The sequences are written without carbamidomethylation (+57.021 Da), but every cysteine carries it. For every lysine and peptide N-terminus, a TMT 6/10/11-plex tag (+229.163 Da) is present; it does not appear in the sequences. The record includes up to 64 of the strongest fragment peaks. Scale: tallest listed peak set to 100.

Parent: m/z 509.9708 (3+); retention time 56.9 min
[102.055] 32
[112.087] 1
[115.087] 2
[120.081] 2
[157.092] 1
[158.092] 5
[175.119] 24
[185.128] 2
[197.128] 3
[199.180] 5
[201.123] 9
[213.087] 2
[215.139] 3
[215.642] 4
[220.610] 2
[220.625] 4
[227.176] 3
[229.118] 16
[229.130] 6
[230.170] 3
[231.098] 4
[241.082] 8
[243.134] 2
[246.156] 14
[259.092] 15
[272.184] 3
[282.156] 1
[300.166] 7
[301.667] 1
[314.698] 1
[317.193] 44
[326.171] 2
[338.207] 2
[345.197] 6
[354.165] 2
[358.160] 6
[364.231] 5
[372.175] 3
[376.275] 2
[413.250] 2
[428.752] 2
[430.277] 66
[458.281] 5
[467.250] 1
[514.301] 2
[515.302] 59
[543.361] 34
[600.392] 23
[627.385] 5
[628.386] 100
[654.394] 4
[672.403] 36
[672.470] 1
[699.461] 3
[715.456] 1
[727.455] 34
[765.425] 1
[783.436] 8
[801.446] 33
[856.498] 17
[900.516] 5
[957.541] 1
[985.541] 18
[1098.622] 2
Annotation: immonium E = 102.055 | immonium R-NH3 = 112.087 | y1-NH3 = 158.092 | y1 = 175.119 | int(IA) = 185.128 | int(II-CO) = 199.180 | int(VE-CO) = 201.123 | int(EI-CO) = 215.139 | y4²⁺ = 215.642 | int(II) = 227.176 | int(VE) = 229.118 | y2-NH3 = 229.130 | cleaved tag = 230.170 | int(EE-CO) = 231.098 | int(EE-H2O) = 241.082 | int(EI) = 243.134 | y2 = 246.156 | int(EE) = 259.092 | y5²⁺ = 272.184 | y3-NH3 = 300.166 | y3 = 317.193 | b1 = 345.197 | int(EEI-H2O) = 354.165 | int(VEE) = 358.160 | int(EEI) = 372.175 | y4-NH3 = 413.250 | y4 = 430.277 | b2 = 458.281 | b3 = 515.302 | y5 = 543.361 | a4 = 600.392 | b4 = 628.386 | y6-H2O = 654.394 | y6 = 672.403 | a5 = 699.461 | b5 = 727.455 | y7-H2O = 783.436 | y7 = 801.446 | b6 = 856.498 | y8 = 900.516 | a7 = 957.541 | b7 = 985.541 | b8 = 1098.622
First choice: DLGIVEEIIAAR
P(correct): 99%
PTMs: only the fixed ones; Explained intensity: 94%; From protein: Tryptophan synthase beta chain (trpB, A0ABX6NHZ3)

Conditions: The sample is from Oceanidesulfovibrio marinus. Sample details: run type: fraction series; strain: CS1; material: cells. Protein digestion was performed with trypsin. Recorded with HCD fragmentation (instrument: Q Exactive Plus).